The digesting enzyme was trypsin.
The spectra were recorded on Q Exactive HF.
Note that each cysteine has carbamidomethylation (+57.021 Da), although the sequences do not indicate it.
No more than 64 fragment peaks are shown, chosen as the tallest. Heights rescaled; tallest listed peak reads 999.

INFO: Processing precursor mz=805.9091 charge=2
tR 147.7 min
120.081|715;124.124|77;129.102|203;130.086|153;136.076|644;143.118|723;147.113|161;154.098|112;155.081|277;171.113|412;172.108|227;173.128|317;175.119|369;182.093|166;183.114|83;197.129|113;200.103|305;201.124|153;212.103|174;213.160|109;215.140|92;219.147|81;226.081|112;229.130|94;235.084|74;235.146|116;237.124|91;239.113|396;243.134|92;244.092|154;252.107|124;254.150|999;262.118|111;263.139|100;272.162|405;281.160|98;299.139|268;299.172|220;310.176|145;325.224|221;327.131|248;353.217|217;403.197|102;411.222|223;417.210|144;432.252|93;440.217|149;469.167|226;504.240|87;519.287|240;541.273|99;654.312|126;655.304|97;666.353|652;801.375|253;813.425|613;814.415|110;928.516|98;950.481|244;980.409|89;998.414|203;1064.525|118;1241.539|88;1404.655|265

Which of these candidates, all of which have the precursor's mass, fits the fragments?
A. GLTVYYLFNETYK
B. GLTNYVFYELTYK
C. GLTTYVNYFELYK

The peptide is GLTVYYLFNETYK (A). b and y ions that find a matching peak: 7 for A, 5 for B and 4 for C.

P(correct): 0.99
Peak labels:
b3-H2O 254.150
a2 143.118
imm F 120.081
imm Y 136.076
b2 171.113
b3 272.162
y6 801.375
y3 411.222
b4-H2O 353.217
y1-H2O 129.102
y1 147.113
y1-NH3 130.086
int. YYL 440.217
y2 310.176
y5 654.312